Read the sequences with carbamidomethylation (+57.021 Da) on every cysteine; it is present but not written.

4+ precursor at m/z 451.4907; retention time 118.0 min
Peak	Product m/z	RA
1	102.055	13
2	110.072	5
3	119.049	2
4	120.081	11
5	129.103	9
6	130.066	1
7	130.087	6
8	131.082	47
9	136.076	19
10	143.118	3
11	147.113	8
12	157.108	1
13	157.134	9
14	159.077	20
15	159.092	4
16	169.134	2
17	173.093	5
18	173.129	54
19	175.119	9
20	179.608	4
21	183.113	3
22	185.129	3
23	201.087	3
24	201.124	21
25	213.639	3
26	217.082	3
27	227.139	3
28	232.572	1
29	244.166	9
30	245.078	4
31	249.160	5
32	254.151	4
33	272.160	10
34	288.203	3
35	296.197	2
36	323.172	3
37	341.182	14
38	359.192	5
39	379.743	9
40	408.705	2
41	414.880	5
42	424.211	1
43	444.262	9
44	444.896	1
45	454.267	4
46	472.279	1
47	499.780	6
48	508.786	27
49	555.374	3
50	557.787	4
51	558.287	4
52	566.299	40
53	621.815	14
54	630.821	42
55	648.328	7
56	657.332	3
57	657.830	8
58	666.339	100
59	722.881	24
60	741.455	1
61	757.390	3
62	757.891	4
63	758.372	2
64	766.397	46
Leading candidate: SAISIAEDEEWKRLR [65%]; else SAISLAEDEEWKRIR [30%]
These differ only by I and L, which have the same mass.
Neutral mass: 1801.934 Da
Marked peaks under the best match: y1 +R 175.12; y2 +L 288.20; y5(2+) +WKR 379.74; y6(2+) +E 444.26; y7(2+) +E 508.79; y8(2+) +D 566.30; y9(2+) +E 630.82; y10(2+) +A 666.34; y11(2+) +I 722.88; y12(2+) +S 766.40; b2 +SA 159.08; b3 +I 272.16; b4 +S 359.19; b5 +I 472.28; b13(2+) 758.37; y1-H2O 157.11; y4-NH3 555.37; y5-NH3 741.46; y7-H2O(2+) 499.78; y8-NH3(2+) 557.79; y9-H2O(2+) 621.82; y10-H2O(2+) 657.33; y10-NH3(2+) 657.83; y12-H2O(2+) 757.39; y12-NH3(2+) 757.89; b3-H2O 254.15; b4-H2O 341.18; b5-H2O 454.27; a2 131.08; a3 244.17; internal AI-CO 157.13; internal AE-CO 173.09; internal IS-CO 173.13; internal IS-H2O 183.11; internal AI 185.13; internal AE 201.09; internal IS 201.12; internal ED-CO 217.08; internal ED 245.08; imm E 102.06; imm W 159.09; y8-NH3(2+) iso1 558.29

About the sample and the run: Biological source: Homo sapiens. Conditions of this sample: method: Q Exactive, LC-MS/MS. Proteins were subjected to digestion with trypsin. Fragmented by HCD.